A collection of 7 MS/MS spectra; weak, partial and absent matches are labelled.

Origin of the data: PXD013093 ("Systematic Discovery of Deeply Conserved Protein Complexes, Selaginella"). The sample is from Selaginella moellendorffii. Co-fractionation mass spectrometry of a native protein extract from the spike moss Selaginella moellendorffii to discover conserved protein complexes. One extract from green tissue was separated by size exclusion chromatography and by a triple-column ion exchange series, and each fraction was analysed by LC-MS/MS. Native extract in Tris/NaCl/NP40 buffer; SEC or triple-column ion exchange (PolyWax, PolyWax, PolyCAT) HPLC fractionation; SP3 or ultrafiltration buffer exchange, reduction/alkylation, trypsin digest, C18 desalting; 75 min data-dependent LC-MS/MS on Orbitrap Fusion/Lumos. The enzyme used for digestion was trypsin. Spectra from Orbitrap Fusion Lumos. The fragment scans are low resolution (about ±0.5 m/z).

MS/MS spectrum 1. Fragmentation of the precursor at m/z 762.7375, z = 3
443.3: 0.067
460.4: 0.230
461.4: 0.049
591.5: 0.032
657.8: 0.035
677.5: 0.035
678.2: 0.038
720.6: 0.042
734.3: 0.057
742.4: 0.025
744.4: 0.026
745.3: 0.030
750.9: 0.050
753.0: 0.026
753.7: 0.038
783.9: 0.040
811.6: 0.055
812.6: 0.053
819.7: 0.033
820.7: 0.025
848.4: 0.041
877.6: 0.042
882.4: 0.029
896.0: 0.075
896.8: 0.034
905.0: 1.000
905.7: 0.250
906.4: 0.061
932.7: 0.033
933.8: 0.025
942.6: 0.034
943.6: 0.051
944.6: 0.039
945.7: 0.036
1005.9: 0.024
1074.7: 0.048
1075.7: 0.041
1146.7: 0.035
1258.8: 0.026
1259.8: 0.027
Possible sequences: none found
Observed mass: 2285.191 Da

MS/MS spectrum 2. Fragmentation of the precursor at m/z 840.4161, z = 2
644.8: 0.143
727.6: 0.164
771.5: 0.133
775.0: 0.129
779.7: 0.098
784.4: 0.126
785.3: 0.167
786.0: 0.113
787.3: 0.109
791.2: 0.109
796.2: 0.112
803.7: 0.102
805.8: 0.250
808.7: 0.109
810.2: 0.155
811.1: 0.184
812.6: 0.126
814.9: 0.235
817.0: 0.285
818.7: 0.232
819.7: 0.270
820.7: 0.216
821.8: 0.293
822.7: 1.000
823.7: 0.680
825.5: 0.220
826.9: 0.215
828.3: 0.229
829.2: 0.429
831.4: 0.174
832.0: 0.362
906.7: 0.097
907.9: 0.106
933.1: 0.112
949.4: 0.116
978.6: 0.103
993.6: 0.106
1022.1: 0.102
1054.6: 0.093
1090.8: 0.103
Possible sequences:
1. GGFVTQEELQGATASGK 30%
Observed mass: 1678.818 Da
Ions assigned: -

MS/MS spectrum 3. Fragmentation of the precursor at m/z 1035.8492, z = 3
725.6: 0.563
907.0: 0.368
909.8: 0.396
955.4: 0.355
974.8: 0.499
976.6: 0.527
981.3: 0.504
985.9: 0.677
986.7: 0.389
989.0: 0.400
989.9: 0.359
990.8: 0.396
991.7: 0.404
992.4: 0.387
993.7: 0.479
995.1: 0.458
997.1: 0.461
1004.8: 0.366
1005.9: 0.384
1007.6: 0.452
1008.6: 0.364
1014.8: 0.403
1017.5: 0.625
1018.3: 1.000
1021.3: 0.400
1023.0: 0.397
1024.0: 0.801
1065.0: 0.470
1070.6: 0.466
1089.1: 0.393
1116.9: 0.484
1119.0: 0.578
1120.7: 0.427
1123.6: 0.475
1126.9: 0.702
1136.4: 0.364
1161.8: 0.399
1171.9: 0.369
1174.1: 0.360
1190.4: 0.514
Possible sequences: no reliable match
Observed mass: 3104.526 Da

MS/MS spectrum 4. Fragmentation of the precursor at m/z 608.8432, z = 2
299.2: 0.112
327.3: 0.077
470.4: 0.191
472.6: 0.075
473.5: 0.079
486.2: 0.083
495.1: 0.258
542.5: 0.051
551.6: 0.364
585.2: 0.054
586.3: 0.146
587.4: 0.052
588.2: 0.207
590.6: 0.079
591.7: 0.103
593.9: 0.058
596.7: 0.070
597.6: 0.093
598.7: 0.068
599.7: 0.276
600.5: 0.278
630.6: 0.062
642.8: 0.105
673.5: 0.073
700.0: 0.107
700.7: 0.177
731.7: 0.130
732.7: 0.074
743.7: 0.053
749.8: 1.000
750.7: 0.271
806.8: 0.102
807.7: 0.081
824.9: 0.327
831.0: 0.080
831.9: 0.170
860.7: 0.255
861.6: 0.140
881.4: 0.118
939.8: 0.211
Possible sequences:
1. DLKETLEGLAK 90%
Chemical formula: C53H93N13O19
Precursor error: +0.6 ppm
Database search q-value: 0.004
Source protein: phenylalanine--tRNA ligase (SELMODRAFT_165422, D8QUH7)
Observed mass: 1215.672 Da
Ions assigned: 630.6 y6, 731.7 y7, 860.7 y8, 495.1 y9^2+, 551.6 y10^2+, 700.7 b6, 542.5 y10-H2O^2+, 486.2 b4 or y9-H2O^2+, 732.7 y7 isotope, 861.6 y8 isotope

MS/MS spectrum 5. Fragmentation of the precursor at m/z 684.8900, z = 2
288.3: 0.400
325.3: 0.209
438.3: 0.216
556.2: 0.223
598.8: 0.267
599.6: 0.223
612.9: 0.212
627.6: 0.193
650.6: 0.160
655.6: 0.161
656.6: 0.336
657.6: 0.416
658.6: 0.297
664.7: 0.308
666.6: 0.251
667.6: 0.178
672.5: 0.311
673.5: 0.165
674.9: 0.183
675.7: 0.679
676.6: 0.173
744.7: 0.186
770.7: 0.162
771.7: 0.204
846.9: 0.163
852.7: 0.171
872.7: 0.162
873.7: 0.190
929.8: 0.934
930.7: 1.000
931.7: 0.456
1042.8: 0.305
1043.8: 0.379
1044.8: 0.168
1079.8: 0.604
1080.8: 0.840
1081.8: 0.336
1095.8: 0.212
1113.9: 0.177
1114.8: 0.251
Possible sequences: no peptide assigned
Observed mass: 1367.765 Da

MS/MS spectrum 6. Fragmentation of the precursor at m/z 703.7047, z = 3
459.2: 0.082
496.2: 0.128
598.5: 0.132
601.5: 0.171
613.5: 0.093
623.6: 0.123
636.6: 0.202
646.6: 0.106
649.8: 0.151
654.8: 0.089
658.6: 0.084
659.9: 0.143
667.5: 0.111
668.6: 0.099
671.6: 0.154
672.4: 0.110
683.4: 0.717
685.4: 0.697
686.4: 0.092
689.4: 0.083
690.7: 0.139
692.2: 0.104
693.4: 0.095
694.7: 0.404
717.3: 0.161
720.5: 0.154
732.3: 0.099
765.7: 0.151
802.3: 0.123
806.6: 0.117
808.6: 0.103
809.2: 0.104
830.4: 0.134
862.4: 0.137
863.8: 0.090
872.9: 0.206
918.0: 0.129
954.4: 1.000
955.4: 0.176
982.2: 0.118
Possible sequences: no reliable match
Observed mass: 2108.092 Da

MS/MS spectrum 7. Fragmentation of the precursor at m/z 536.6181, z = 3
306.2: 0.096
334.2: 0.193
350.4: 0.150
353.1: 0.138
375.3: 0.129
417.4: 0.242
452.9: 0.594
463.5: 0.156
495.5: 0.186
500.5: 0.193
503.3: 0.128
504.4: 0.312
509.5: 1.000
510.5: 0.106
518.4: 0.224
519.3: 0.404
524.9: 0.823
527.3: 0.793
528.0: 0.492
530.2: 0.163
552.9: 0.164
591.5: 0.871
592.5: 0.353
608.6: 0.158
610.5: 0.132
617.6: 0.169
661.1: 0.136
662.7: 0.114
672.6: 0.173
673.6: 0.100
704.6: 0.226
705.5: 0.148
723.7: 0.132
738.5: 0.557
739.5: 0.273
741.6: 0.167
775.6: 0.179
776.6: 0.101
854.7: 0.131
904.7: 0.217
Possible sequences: none found
Observed mass: 1606.832 Da